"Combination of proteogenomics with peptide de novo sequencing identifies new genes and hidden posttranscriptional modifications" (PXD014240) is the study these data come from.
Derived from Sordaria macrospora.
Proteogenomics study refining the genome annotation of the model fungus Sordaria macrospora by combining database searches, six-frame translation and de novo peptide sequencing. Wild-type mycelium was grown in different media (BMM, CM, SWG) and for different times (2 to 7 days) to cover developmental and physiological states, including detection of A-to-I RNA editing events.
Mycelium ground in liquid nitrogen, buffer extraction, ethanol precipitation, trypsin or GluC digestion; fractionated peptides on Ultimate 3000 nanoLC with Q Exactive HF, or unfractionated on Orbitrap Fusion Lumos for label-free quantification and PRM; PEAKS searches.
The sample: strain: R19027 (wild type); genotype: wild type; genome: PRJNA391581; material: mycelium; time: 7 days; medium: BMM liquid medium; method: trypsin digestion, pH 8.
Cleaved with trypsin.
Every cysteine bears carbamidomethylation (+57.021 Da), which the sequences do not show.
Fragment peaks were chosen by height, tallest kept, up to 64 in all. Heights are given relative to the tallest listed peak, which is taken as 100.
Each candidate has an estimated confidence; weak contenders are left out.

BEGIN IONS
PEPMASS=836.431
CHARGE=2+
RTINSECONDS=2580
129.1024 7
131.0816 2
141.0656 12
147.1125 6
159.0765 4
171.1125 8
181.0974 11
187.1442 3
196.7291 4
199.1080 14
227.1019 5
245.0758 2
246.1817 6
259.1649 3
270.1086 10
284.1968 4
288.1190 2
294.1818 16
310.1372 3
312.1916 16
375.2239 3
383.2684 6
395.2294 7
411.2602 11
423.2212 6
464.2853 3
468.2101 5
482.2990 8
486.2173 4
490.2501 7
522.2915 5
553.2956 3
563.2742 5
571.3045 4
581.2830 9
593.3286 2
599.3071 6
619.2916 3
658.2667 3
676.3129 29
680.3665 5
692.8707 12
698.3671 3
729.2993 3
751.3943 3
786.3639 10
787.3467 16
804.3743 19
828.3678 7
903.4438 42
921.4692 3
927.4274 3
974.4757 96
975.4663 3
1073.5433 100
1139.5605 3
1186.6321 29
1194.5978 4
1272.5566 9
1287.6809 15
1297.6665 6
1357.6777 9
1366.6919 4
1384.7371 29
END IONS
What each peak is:
y1-H2O	129.1024
a2	131.0816
b2-H2O	141.0656
y1	147.1125
b2	159.0765
int VA	171.1125
int PT-H2O	181.0974
int PT	199.1080
int EP	227.1019
int ED	245.0758
y2	246.1817
b3-H2O	270.1086
int IVA	284.1968
b3	288.1190
int PTI-H2O	294.1818
int PTI	312.1916
y3	375.2239
int IVAV	383.2684
int PTIV	411.2602
b5-H2O	468.2101
int PTIVA	482.2990
b5	486.2173
y4	490.2501
a6	571.3045
b6	599.3071
y5	619.2916
y6	676.3129
b7-H2O	680.3665
y13++	692.8707
b7	698.3671
b8-H2O	751.3943
y7-H2O	786.3639
y7-NH3	787.3467
y7	804.3743
y8	903.4438
y9	974.4757
y10	1073.5433
y11	1186.6321
y12	1287.6809
y13	1384.7371
Proposed peptide: GTEPTIVAVQGEDEVK
Probability: 0.90
PTMs: none | Molecular formula: C71H118N18O28 | Theoretical neutral mass: 1670.8363 Da | Intensity explained: 84% | Cleavages seen: 14 of 15 | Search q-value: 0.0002 | Protein match: adenosine kinase (SMACR_08849, A0A8S8ZX77) | Taxon: Sordaria macrospora | Measured neutral mass: 1670.847 Da | Specificity: one end was not made by the enzyme | Order not fixed by the main ion series: G1-T2